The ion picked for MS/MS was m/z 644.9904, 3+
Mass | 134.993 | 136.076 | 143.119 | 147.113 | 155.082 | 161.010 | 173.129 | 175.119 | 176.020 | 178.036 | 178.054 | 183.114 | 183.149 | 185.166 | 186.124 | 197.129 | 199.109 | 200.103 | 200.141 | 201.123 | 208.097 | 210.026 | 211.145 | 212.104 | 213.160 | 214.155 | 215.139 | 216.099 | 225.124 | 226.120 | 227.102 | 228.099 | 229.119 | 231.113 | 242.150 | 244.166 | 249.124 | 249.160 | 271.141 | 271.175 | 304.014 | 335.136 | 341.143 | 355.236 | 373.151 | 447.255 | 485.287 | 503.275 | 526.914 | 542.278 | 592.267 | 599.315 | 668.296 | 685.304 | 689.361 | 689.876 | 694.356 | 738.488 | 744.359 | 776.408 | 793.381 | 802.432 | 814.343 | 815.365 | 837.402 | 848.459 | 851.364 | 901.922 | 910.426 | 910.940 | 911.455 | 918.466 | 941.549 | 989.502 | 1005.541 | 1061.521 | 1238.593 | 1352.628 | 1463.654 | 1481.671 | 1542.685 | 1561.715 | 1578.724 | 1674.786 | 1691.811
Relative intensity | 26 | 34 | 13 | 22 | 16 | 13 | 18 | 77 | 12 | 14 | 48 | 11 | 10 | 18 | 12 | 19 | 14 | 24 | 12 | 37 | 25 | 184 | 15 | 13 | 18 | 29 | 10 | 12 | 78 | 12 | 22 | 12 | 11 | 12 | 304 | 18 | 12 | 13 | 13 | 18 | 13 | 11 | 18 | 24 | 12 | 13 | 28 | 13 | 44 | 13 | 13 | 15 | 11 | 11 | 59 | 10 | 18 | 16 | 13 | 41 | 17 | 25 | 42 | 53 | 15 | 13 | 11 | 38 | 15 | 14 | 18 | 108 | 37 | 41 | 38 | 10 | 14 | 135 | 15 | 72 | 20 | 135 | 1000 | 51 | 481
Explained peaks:
1578.724: y12
1691.811: y13
242.150: b2
1352.628: y10
1561.715: y12-NH3
225.124: b2-NH3
175.119: y1
1481.671: y11
1674.786: y13-NH3
526.914: y12(3+)
901.922: y14-NH3(2+)
214.155: a2
802.432: y6-NH3
355.236: b3
227.102: internal PE
185.166: internal VI-CO
213.160: internal VI
341.143: internal PEN
211.145: internal LP
1463.654: y11-H2O
910.426: y14(2+)
837.402: b7-H2O
199.109: internal PE-CO
1238.593: y9
542.278: y4-NH3
668.296: y10-NH3(2+)
1061.521: y8-NH3
183.149: internal LP-CO
Rank 1: LQLPENC(+57.02)C(+57.02)VIFNNRR [near certain, 99%]
PTMs: carbamidomethylation on C7 and carbamidomethylation on C8; Calculated mass: 1931.9458 Da; Bonds covered: 7 of 14; Protein: Probable oxidoreductase AIM17 (AIM17, P23180); Organism: Saccharomyces cerevisiae; Observed mass: 1931.949 Da; Residues the ladder does not order: C7-R14

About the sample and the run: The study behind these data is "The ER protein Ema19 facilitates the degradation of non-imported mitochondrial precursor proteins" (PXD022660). Organisms in this study: Chlamydomonas reinhardtii and Saccharomyces cerevisiae. Experimental condition: material: cell lysate; medium: full medium with 2% glucose; extract: GFP-Trap co-immunoprecipitation, on-bead tryptic digest. Digestion of the proteins employed trypsin. Which instrument? Q Exactive HF. Fragments with a clear isotope pattern were recalculated as singly charged ions.